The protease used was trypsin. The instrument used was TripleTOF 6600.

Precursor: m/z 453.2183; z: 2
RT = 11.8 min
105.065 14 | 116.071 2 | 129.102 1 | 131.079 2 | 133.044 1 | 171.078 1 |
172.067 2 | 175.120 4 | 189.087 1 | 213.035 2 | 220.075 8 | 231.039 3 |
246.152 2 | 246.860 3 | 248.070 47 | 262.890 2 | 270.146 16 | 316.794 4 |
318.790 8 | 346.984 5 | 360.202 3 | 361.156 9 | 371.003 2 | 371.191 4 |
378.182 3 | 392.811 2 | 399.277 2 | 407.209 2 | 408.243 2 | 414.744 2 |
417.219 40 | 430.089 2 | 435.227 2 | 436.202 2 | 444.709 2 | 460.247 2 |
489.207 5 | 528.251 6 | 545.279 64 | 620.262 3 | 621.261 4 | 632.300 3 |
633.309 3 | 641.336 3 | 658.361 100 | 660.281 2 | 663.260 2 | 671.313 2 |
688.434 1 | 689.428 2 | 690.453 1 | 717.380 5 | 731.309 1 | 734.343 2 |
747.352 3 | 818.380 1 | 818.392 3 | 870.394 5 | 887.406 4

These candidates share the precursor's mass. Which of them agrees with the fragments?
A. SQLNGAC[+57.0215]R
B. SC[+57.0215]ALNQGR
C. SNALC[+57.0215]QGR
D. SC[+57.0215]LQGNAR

D, which is SC[+57.0215]LQGNAR. Matched ions (b and y): 3 for A, 6 for B, 5 for C and 12 for D.

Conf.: 0.99
Interpreted peaks:
- 133.044: imm. C(cam)
- 175.120: y1+
- 220.075: a2+
- 246.152: y2+
- 248.070: b2+
- 360.202: y3+
- 361.156: b3+
- 417.219: y4+
- 444.709: precursor-NH3++
- 489.207: b4+
- 528.251: y5-NH3+
- 545.279: y5+
- 641.336: y6-NH3+
- 658.361: y6+
- 660.281: b6+
- 731.309: b7+
- 818.392: y7+